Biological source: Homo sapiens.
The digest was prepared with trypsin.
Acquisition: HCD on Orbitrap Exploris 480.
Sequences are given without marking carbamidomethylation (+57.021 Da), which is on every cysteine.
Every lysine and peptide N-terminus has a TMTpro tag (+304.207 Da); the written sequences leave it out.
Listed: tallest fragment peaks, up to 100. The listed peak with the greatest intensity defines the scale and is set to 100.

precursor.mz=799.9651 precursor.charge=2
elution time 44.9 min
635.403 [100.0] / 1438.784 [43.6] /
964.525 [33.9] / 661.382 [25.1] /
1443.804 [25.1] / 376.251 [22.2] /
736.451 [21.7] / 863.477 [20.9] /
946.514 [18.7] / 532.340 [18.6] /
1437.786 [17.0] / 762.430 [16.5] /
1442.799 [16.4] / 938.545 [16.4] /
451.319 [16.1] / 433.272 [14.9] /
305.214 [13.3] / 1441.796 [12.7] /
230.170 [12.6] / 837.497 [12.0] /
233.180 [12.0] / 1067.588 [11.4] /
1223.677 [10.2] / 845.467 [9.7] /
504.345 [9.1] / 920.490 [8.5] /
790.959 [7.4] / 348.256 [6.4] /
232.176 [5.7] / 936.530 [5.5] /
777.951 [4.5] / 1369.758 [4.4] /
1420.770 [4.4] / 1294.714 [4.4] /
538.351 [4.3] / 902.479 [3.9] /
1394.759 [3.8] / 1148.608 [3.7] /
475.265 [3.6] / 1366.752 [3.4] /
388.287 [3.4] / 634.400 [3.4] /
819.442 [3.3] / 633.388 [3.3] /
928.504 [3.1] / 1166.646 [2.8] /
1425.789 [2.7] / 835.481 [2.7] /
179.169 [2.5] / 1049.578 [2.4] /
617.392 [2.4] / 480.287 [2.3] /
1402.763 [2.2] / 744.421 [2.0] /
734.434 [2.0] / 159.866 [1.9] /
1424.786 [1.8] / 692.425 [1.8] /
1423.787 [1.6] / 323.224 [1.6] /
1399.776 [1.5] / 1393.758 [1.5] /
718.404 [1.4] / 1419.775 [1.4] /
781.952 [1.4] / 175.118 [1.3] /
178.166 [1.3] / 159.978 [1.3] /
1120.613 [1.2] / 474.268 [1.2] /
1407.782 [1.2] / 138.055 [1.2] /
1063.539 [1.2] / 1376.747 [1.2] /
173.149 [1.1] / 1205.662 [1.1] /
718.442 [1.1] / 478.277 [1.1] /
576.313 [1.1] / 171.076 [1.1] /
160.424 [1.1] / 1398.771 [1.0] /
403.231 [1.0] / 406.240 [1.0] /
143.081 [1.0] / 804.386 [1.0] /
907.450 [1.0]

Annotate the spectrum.
y1 +K 451.319; y2 +S 538.351; y3 +P 635.403; y4 +T 736.451; y5 +T 837.497; y6 +T 938.545; y7 +E 1067.588; y8 +V 1166.646; y9 +G 1223.677; b1 +A 376.251; b2 +G 433.272; b3 +V 532.340; b4 +E 661.382; b5 +T 762.430; b6 +T 863.477; b7 +T 964.525; b9 +PS 1148.608; y3-H2O 617.392; y4-H2O 718.442; y7-H2O 1049.578; y9-H2O 1205.662; b5-H2O 744.421; b6-H2O 845.467; b7-H2O 946.514; a1 348.256; a3 504.345; a4 633.388; a5 734.434; a6 835.481; a7 936.530; a9 1120.613; prec-H2O²⁺ 790.959; intact tag 305.214

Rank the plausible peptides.
AGVETTTPSK
Match confidence: 0.99

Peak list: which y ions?
y1, y2, y3, y4, y5, y6, y7, y8 and y9.

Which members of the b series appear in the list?
b1, b2, b3, b4, b5, b6, b7 and b9.

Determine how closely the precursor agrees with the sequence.
Error in ppm: -1.0 (calculated m/z 799.9659).